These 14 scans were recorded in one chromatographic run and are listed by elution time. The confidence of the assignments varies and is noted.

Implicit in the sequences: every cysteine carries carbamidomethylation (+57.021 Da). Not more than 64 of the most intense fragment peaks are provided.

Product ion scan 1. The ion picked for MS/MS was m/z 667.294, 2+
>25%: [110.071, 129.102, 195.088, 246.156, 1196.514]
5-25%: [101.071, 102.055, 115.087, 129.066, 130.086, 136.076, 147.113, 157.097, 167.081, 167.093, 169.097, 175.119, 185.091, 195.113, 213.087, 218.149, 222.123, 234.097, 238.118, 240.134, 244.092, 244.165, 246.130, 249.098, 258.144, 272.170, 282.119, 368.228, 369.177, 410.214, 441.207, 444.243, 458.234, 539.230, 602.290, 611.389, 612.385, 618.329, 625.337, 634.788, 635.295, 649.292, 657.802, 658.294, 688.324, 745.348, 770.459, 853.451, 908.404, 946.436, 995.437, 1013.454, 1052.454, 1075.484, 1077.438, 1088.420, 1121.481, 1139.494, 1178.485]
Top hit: HGSGSYGTEPDAR
Chance of being right: 99%
Assigned peaks: 102.055 (immonium E), 110.071 (immonium H), 136.076 (immonium Y), 167.093 (a2), 175.119 (y1), 185.091 (int(PD-CO)), 195.088 (b2), 213.087 (int(PD)), 246.156 (y2), 282.119 (b3), 441.207 (y4-NH3), 458.234 (y4), 658.294 (prec-H2O++), 688.324 (y6), 745.348 (y7), 908.404 (y8), 995.437 (y9), 1052.454 (y10), 1088.420 (b11), 1121.481 (y11-H2O), 1139.494 (y11), 1178.485 (y12-H2O), 1196.514 (y12)

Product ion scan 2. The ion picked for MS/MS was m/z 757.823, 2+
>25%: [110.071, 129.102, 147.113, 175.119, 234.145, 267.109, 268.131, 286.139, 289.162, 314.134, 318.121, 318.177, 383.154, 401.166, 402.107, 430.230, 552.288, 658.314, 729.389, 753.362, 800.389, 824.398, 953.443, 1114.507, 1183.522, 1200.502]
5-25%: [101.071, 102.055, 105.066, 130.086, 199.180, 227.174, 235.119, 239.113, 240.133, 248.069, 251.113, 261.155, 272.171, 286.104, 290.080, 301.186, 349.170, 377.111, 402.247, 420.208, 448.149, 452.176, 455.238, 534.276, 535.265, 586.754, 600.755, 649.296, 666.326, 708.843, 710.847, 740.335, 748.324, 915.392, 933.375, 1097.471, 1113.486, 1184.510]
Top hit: TPDYCSLSCPEGK picked at isotope +1
Chance of being right: 25%
Assigned peaks: 102.055 (immonium E), 129.102 (y1-H2O), 130.086 (y1-NH3), 147.113 (y1), 286.139 (a3), 314.134 (b3), 430.230 (y4), 600.755 (y10++), 1200.502 (y10)

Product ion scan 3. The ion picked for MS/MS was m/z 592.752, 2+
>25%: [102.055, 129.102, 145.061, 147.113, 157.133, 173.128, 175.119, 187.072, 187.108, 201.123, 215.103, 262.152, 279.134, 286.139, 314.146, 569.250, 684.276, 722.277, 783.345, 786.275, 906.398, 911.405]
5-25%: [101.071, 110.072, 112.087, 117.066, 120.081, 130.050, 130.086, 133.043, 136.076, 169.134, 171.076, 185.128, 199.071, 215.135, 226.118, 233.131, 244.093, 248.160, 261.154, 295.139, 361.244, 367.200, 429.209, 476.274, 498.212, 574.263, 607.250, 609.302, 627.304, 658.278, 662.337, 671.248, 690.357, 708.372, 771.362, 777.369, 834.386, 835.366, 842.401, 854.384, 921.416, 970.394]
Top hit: SGEGAVDACYR
Chance of being right: 90%
Assigned peaks: 102.055 (immonium E), 112.087 (immonium R-NH3), 117.066 (a2), 133.043 (immonium C(cam)), 136.076 (immonium Y), 145.061 (b2), 175.119 (y1), 498.212 (y3), 569.250 (y4), 684.276 (y5), 783.345 (y6), 854.384 (y7), 911.405 (y8)

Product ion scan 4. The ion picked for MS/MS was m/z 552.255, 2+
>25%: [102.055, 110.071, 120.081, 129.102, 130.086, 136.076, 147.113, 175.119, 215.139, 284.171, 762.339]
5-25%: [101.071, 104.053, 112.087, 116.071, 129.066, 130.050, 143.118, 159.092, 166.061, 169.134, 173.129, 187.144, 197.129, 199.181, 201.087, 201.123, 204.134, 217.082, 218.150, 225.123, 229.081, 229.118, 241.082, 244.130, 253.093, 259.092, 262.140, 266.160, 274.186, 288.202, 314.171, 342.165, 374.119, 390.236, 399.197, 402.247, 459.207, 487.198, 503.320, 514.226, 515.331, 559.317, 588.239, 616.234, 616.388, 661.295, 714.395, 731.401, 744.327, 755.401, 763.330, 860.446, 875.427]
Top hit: (+27.99)-AEITFDDHK
Chance of being right: 85%
Assigned peaks: 102.055 (immonium E), 110.071 (immonium H), 120.081 (immonium F), 129.102 (y1-H2O), 130.086 (y1-NH3), 147.113 (y1), 201.087 (a2), 229.081 (b2), 266.160 (y2-H2O), 284.171 (y2), 314.171 (a3), 342.165 (b3), 399.197 (y3), 514.226 (y4), 661.295 (y5), 744.327 (y6-H2O), 762.339 (y6), 875.427 (y7)

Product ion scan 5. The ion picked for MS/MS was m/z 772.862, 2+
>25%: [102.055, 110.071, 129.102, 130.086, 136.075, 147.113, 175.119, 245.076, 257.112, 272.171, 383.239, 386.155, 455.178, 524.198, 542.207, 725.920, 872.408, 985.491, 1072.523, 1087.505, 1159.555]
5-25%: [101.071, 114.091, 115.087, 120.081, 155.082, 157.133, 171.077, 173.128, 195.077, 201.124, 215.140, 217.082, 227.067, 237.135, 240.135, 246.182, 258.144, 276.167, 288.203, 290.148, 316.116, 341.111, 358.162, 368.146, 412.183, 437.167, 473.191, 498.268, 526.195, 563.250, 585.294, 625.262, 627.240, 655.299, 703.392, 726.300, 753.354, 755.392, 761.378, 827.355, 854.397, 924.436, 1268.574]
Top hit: (+27.99)-IDESSLTGESDHVK
Chance of being right: 90%
Assigned peaks: 102.055 (immonium E), 110.071 (immonium H), 114.091 (a1), 129.102 (y1-H2O), 130.086 (y1-NH3), 147.113 (y1), 173.128 (int(SL-CO)), 201.124 (int(SL)), 215.140 (int(LT)), 217.082 (int(ES)), 227.067 (int(DE-H2O)), 237.135 (int(HV)), 245.076 (int(DE)), 246.182 (y2), 257.112 (b2), 358.162 (a3), 368.146 (b3-H2O), 383.239 (y3), 386.155 (b3), 455.178 (b4-H2O), 473.191 (b4), 498.268 (y4), 542.207 (b5-H2O), 585.294 (y5), 753.354 (y7-H2O), 854.397 (y8-H2O), 872.408 (y8), 985.491 (y9), 1072.523 (y10), 1159.555 (y11)

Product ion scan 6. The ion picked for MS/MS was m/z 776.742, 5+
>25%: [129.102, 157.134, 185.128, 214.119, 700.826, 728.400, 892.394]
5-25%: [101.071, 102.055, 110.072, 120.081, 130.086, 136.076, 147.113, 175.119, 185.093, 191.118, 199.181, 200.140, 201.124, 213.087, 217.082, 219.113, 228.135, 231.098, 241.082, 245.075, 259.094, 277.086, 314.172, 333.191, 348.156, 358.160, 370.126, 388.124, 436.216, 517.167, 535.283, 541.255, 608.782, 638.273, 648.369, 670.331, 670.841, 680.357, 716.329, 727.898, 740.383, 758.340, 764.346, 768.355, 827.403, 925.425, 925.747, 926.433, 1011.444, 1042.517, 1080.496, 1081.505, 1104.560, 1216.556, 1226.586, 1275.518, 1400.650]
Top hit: ALEEEEM(+15.99)EQVGQAEHLEEEHDPSPEEQDREWK picked at isotope +1
Chance of being right: 85%
Assigned peaks: 101.071 (immonium Q), 102.055 (immonium E), 110.072 (immonium H), 129.102 (y1-H2O), 130.086 (y1-NH3), 147.113 (y1), 157.134 (a2), 185.128 (b2), 314.172 (b3), 333.191 (y2), 608.782 (y9++), 700.826 (y11++), 716.329 (y5-NH3), 758.340 (y12++), 892.394 (y22+++), 925.425 (y23+++), 1216.556 (y9), 1400.650 (y11)

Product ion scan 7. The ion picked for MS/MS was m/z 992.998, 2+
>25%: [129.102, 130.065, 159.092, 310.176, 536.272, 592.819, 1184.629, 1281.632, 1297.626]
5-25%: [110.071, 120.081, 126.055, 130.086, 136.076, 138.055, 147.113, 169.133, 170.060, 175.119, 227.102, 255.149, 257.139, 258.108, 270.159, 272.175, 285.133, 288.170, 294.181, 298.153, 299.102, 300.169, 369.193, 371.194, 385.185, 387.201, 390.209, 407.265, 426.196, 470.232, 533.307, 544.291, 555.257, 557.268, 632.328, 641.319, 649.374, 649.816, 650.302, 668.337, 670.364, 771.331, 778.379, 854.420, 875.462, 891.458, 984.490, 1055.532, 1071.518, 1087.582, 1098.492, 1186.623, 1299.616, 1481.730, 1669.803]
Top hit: no reliable match

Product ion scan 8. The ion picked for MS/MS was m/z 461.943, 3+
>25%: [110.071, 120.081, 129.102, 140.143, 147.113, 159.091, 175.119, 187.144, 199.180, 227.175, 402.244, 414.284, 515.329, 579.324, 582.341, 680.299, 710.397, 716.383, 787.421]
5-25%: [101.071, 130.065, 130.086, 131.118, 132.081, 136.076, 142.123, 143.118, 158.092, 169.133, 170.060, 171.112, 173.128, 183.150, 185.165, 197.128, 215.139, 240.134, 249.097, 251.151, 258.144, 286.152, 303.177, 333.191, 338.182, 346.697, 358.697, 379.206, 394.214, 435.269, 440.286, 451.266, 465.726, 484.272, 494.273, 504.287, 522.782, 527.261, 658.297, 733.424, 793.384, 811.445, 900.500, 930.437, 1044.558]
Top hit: ILLGSLAHQIYR
Chance of being right: 99%
Assigned peaks: 101.071 (immonium Q), 110.071 (immonium H), 136.076 (immonium Y), 158.092 (y1-NH3), 175.119 (y1), 199.180 (a2), 227.175 (b2), 240.134 (int(LGS-H2O)), 258.144 (int(LGS)), 338.182 (y2), 358.697 (y5++), 379.206 (int(HQI)), 394.214 (y6++), 451.266 (y3), 494.273 (y8++), 522.782 (y9++), 579.324 (y4), 716.383 (y5), 787.421 (y6), 900.500 (y7), 1044.558 (y9)

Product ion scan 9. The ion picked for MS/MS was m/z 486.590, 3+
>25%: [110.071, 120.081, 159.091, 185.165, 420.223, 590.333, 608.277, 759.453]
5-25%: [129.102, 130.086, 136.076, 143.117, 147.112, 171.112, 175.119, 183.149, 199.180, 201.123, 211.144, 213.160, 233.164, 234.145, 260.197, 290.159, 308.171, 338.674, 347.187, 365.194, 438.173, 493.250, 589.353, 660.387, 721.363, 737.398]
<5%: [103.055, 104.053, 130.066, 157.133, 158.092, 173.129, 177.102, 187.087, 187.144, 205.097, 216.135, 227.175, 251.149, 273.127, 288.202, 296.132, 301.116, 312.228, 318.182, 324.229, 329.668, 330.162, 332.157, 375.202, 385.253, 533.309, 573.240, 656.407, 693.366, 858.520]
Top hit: GLHGQDLFGIWSK
Chance of being right: 99%
Assigned peaks: 110.071 (immonium H), 120.081 (immonium F), 129.102 (y1-H2O), 130.086 (y1-NH3), 143.117 (a2), 147.112 (y1), 159.091 (immonium W), 171.112 (b2), 177.102 (int(FG-CO)), 205.097 (int(FG)), 216.135 (y2-H2O), 234.145 (y2), 251.149 (int(LH)), 290.159 (b3-H2O), 296.132 (b6-NH3++), 301.116 (int(GQD)), 308.171 (b3), 318.182 (int(LFG)), 347.187 (b4-H2O), 365.194 (b4), 420.223 (y3), 438.173 (int(HGQD)), 493.250 (b5), 533.309 (y4), 590.333 (y5), 608.277 (b6), 693.366 (a7), 721.363 (b7), 737.398 (y6)

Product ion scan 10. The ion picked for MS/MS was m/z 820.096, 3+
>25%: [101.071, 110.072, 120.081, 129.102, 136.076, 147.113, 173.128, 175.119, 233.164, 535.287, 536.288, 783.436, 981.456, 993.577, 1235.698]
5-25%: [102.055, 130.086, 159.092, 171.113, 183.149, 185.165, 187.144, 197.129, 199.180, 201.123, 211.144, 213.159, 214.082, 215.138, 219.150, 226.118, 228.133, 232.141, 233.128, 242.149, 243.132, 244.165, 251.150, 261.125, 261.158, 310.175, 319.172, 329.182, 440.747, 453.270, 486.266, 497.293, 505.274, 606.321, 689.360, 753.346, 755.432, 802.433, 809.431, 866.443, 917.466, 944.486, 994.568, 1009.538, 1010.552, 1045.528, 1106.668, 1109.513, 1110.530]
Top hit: TLRDPSLPLLELQ(+0.98)DIM(+15.99)TSVSGR
Chance of being right: 45%
Runners-up: TLRDPSLPLLELQDIM(+15.99)TSVSGR picked at isotope +1 (prob. 40%)
Assigned peaks for the first candidate: 102.055 (immonium E), 175.119 (y1), 187.144 (a2), 197.129 (b2-H2O), 215.138 (b2), 232.141 (y2), 319.172 (y3), 440.747 (b8++), 453.270 (int(PLLE)), 486.266 (b4), 497.293 (b9++), 505.274 (y5), 606.321 (y6), 689.360 (y7-CH4SO), 753.346 (y7), 783.436 (b7), 866.443 (y8), 917.466 (y9-CH4SO), 981.456 (y9), 993.577 (b9), 1106.668 (b10), 1110.530 (y10), 1235.698 (b11)

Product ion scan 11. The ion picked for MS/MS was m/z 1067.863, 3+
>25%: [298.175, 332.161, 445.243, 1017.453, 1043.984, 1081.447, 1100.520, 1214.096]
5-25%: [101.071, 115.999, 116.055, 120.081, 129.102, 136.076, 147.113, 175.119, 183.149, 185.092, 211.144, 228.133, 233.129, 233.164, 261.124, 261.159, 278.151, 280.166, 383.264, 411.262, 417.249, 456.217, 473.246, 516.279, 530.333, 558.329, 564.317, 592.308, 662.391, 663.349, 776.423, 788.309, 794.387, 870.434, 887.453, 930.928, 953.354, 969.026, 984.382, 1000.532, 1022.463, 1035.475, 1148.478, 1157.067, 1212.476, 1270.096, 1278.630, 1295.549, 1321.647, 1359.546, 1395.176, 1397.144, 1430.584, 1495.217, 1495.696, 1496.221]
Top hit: LPSLFSQNIIPEYGM(+15.99)FQGMR(+14.02)GGGAFPGGSR
Chance of being right: 15%
Runners-up: LPSLFSQNIIPEYGMFQGM(+15.99)R(+14.02)GGGAFPGGSR (prob. 10%); LPSLFSQNIIPE(+14.02)YGM(+15.99)FQGMRGGGAFPGGSR (prob. 5%)
These differ only in where the modification sits.
Assigned peaks for the first candidate: 101.071 (immonium Q), 120.081 (immonium F), 136.076 (immonium Y), 175.119 (y1), 183.149 (a2), 211.144 (b2), 280.166 (b3-H2O), 298.175 (b3), 383.264 (a4), 411.262 (b4), 445.243 (int(PSLF)), 456.217 (y5-NH3), 473.246 (y5), 530.333 (a5), 558.329 (b5), 870.434 (b8-NH3), 887.453 (b8), 1000.532 (b9), 1270.096 (y24-H2O++), 1495.696 (y15), 1496.221 (y28++)

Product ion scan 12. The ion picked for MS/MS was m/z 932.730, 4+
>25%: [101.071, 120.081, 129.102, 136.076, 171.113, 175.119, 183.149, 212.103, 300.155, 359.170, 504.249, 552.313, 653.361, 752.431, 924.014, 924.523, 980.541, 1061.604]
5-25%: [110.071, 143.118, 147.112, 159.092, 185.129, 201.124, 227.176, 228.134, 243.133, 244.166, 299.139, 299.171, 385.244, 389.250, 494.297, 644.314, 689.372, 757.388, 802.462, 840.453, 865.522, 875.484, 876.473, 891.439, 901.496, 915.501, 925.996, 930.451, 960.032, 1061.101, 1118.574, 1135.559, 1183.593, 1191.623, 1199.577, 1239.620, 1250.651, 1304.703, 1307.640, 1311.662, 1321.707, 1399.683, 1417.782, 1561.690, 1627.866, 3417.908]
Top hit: VAQYM(+15.99)ADVLEDSKDKVQENLLANGVDLVTYITR picked at isotope +1
Chance of being right: 65%
Runners-up: VAQYM(+15.99)ADVLEDSKDKVQEN(+0.98)LLANGVDLVTYITR (prob. 15%); VAQ(+0.98)YM(+15.99)ADVLEDSKDKVQENLLANGVDLVTYITR (prob. 5%)
The 1 Da shift has two readings: isotope or deamidation.
Assigned peaks for the first candidate: 101.071 (immonium Q), 136.076 (immonium Y), 143.118 (a2), 171.113 (b2), 175.119 (y1), 299.171 (b3), 389.250 (y3), 552.313 (y4), 653.361 (y5), 752.431 (y6), 865.522 (y7), 980.541 (y8), 1061.604 (y9-H2O), 1321.707 (y12)

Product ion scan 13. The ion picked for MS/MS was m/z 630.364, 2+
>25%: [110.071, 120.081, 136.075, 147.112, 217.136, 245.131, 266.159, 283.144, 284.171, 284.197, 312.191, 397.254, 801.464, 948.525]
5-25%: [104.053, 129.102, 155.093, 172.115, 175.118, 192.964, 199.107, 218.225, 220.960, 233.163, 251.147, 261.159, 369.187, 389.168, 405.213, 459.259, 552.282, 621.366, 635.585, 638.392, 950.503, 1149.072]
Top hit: (+27.99)-LGLFYQLLHK
Chance of being right: 90%
Assigned peaks: 110.071 (immonium H), 120.081 (immonium F), 129.102 (y1-H2O), 136.075 (immonium Y), 147.112 (y1), 199.107 (b2), 233.163 (int(LF-CO)), 261.159 (int(LF)), 266.159 (y2-H2O), 284.171 (y2), 284.197 (a3), 312.191 (b3), 397.254 (y3), 405.213 (int(YQL)), 459.259 (b4), 552.282 (int(LFYQ)), 638.392 (y5), 801.464 (y6), 948.525 (y7)

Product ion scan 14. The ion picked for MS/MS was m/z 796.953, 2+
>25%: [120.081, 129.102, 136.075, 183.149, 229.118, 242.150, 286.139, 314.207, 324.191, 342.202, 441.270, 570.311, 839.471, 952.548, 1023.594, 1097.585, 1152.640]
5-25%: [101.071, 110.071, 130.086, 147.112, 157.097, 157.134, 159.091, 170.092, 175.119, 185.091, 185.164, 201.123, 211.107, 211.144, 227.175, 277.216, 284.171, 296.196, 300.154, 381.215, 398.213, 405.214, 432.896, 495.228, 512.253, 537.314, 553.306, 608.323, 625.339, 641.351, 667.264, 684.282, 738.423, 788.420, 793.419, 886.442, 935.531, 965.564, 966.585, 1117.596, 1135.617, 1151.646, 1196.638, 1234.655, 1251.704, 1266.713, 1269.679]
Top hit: (+27.99)-ISIVEALTLLNNHK
Chance of being right: 90%
Assigned peaks: 110.071 (immonium H), 129.102 (y1-H2O), 130.086 (y1-NH3), 147.112 (y1), 201.123 (a2), 211.107 (b2-H2O), 227.175 (int(LL)), 229.118 (b2), 284.171 (y2), 300.154 (int(VEA)), 314.207 (a3), 324.191 (b3-H2O), 342.202 (b3), 398.213 (y3), 441.270 (b4), 495.228 (y4-NH3), 512.253 (y4), 570.311 (b5), 625.339 (y5), 641.351 (b6), 738.423 (y6), 839.471 (y7), 935.531 (y8-NH3), 952.548 (y8), 1023.594 (y9), 1135.617 (y10-NH3), 1152.640 (y10), 1251.704 (y11)

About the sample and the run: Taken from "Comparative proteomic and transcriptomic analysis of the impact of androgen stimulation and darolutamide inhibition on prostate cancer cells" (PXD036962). The biological material was derived from Homo sapiens. Sample conditions: strain: VCaP; material: prostate cancer cell line. Proteolysis was carried out with trypsin. The instrument was Q Exactive Plus, and the fragmentation method was HCD.